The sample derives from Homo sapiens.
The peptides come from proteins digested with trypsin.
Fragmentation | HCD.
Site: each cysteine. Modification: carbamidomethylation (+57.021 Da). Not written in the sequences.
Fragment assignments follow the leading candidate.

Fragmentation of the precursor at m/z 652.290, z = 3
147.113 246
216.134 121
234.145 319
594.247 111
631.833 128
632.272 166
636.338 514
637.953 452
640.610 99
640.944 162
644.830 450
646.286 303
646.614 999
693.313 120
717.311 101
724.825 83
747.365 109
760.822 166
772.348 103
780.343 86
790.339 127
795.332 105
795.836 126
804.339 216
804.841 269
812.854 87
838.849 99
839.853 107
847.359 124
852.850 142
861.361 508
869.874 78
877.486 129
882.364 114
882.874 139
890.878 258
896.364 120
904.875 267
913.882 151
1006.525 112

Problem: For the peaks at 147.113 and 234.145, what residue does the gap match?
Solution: The interval measures 87.032 and matches serine (S), residue mass 87.032.

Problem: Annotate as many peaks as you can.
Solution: 147.113 (y(1) +K), 234.145 (y(2) +S), 772.348 (y(7)), 724.825 (y(13)^2+), 804.841 (y(14)^2+ +C), 594.247 (b(4)), 693.313 (b(5) +V), 780.343 (b(6) +S), 717.311 (b(11)^2+), 760.822 (b(12)^2+ +S), 804.339 (b(13)^2+ +S), 861.361 (b(14)^2+ +N), 904.875 (b(15)^2+ +S), 216.134 (y(2)-H2O), 795.332 (b(13)-H2O^2+), 852.850 (b(14)-NH3^2+), 896.364 (b(15)-NH3^2+), 646.286 (parent-H2O^3+), 646.614 (parent-NH3^3+), 795.836 (b(13)-H2O^2+ iso1)

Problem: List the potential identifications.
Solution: [Carbamyl]-RFCSVSCSRSYSSNSK
ID confidence: high, 99%
Other contenders: none

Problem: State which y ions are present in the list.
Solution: y1, y2, y7, y13 and y14.

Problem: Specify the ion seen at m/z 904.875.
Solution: The peak at m/z 904.875 belongs to b(15)^2+, i.e. the first 15 residues (RFCSVSCSRSYSSNS), charge 2+.

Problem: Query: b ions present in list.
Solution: b4, b5, b6, b11, b12, b13, b14 and b15.

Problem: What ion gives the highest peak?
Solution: m/z 646.614 is labelled parent-NH3^3+, which refers to the whole peptide after loss of ammonia.